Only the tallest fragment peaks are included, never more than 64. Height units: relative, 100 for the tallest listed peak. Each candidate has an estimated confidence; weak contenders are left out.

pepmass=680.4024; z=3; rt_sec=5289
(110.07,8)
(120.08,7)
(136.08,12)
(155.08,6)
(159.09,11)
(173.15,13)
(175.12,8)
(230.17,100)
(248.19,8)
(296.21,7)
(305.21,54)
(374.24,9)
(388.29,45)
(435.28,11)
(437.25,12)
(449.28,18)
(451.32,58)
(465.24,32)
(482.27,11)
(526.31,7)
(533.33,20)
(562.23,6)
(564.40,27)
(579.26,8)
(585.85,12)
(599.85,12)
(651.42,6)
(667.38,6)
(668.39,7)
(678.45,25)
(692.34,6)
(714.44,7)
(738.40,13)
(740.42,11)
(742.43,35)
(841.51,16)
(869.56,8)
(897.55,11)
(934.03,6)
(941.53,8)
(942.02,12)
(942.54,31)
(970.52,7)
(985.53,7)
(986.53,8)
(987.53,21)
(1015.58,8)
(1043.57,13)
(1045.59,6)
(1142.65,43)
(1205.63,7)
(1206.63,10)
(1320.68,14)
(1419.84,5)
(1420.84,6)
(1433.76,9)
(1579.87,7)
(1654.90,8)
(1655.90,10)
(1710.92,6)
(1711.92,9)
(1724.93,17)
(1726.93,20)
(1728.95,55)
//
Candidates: {"[TMTpro]-C[Carbamidomethyl]K[TMTpro]PGFYNLK[TMTpro]": 0.99}
Modifications: a TMTpro tag on the N-terminus, carbamidomethylation on C1, a TMTpro tag on K2 and a TMTpro tag on K9 | Theoretical neutral mass: 2038.1855 Da | Error: -0.1 ppm | Bond coverage: 8 of 8 | Measured neutral mass: 2038.185 Da | Order taken from the database: none
Peak labels: y1 451.32, y2 564.40, y3 678.45, y4 841.51, y6 1045.59, y7 1142.65, b1 465.24, b2 897.55, b2++ 449.28, b4++ 526.31, b5++ 599.85, b7++ 738.40, a1 437.25, a2 869.56, int. PGFYN 579.26, int. PGFYNL 692.34, imm(F) 120.08, imm(Y) 136.08, tag ion 305.21

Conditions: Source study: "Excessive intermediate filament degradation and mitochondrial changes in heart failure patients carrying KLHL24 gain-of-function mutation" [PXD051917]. The sample was sourced from Homo sapiens. Proteolysis: trypsin. Run on Orbitrap Exploris 480, fragmented with HCD.